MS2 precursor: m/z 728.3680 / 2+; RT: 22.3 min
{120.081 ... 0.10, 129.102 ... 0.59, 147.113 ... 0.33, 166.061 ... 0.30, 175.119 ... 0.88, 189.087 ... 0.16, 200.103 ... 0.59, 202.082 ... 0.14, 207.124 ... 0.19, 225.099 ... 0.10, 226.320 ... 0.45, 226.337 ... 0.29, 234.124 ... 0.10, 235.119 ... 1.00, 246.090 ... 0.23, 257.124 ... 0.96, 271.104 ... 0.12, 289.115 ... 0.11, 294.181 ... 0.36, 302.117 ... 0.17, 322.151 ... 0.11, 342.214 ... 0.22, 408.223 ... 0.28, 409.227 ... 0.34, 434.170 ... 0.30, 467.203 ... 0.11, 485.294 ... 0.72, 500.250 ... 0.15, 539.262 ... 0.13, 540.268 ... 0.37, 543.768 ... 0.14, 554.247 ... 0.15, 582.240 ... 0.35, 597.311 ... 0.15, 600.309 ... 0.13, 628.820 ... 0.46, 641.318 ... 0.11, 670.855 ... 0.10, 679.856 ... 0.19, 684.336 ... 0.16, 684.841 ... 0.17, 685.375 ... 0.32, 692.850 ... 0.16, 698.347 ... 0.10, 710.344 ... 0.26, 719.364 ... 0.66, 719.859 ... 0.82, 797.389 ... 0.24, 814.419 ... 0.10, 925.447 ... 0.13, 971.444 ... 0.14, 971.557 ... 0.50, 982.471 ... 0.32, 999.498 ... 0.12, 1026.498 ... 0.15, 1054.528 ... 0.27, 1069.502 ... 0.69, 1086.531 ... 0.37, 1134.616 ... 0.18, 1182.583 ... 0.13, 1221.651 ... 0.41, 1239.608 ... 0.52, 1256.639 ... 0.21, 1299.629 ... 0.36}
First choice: AQGLSGQEAEGPRR
How sure: 99%
Elemental formula: C58H98N22O22 | Monoisotopic mass: 1454.7226 Da | Matched intensity: 50% | Cleavages seen: 9 of 13 | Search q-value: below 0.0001 | From protein: Protein bassoon (Bsn, O88778) | Residues: 111-124 | Protein's organism: Rattus norvegicus
Peaks accounted for:
175.12 → y(1)
200.10 → b(2)
257.12 → b(3)
485.29 → y(4)
500.25 → y(9)^2+
543.77 → y(10)^2+
597.31 → y(5)-NH3
600.31 → y(11)^2+
628.82 → y(12)^2+
641.32 → b(13)^2+
684.34 → y(13)-NH3^2+
684.84 → y(13)-NH3^2+ isotope
685.38 → y(6)
692.85 → y(13)^2+
719.36 → precursor-H2O^2+
719.86 → precursor-NH3^2+
797.39 → y(7)-NH3
814.42 → y(7)
925.45 → y(8)-NH3
971.44 → b(10)
982.47 → y(9)-NH3
999.50 → y(9)
1069.50 → y(10)-NH3
1086.53 → y(10)
1182.58 → y(11)-NH3
1239.61 → y(12)-NH3
1256.64 → y(12)

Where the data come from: organism=Rattus norvegicus. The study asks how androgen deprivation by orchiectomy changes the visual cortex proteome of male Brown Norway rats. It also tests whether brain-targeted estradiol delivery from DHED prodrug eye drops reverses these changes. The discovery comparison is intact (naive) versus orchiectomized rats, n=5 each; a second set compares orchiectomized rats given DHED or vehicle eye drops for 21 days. Sample details: strain: Brown Norway; material: visual cortex; treatment: orchiectomy. Digestion of the proteins employed trypsin. Instrument of acquisition: Orbitrap Exploris 480.